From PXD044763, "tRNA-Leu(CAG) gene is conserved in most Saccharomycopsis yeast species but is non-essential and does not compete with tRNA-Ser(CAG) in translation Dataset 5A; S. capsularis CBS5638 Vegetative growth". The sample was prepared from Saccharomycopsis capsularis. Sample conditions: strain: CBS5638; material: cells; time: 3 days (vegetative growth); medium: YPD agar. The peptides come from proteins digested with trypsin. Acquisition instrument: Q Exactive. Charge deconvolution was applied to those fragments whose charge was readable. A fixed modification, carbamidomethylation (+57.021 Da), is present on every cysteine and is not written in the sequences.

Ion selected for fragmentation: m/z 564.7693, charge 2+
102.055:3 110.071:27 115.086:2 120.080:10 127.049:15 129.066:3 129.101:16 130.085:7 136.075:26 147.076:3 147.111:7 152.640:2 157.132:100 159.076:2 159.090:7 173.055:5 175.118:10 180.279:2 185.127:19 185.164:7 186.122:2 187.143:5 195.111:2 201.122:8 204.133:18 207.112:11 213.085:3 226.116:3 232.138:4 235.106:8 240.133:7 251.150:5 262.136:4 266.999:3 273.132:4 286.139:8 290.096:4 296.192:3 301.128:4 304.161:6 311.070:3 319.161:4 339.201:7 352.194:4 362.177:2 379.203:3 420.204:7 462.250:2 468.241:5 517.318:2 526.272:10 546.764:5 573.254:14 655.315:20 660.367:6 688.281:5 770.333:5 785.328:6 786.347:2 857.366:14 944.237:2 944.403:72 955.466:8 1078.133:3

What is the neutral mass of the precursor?
Neutral mass = 2 × (m/z − 1.00728) = 1127.524 Da.

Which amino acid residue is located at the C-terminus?
Arginine, written R.

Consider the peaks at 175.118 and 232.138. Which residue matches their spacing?
That is a gap of 57.020, so it matches glycine (G) (residue mass 57.021).

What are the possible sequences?
AISSDEFFGR
Probability correct: 99%
Alternative assignments: -

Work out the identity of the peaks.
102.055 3 immonium E
110.071 27 ?
115.086 2 ?
120.080 10 immonium F
127.049 15 ?
129.066 3 ?
129.101 16 ?
130.085 7 ?
136.075 26 ?
147.076 3 ?
147.111 7 ?
152.640 2 ?
157.132 100 a2
159.076 2 ?
159.090 7 ?
173.055 5 ?
175.118 10 y1
180.279 2 ?
185.127 19 b2
185.164 7 ?
186.122 2 ?
187.143 5 ?
195.111 2 ?
201.122 8 IS internal
204.133 18 ?
207.112 11 ?
213.085 3 ?
226.116 3 ?
232.138 4 y2
235.106 8 ?
240.133 7 ?
251.150 5 ?
262.136 4 ?
266.999 3 ?
273.132 4 ?
286.139 8 ?
290.096 4 SSD internal
296.192 3 ?
301.128 4 ?
304.161 6 ?
311.070 3 ?
319.161 4 y5-H2O++
339.201 7 ?
352.194 4 ?
362.177 2 y3-NH3
379.203 3 y3
420.204 7 ?
462.250 2 ?
468.241 5 ?
517.318 2 ?
526.272 10 y4
546.764 5 ?
573.254 14 ?
655.315 20 y5
660.367 6 ?
688.281 5 ?
770.333 5 y6
785.328 6 ?
786.347 2 ?
857.366 14 y7
944.237 2 ?
944.403 72 y8
955.466 8 ?
1078.133 3 ?

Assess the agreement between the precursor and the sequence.
Expected m/z 564.7696; deviation -0.6 ppm.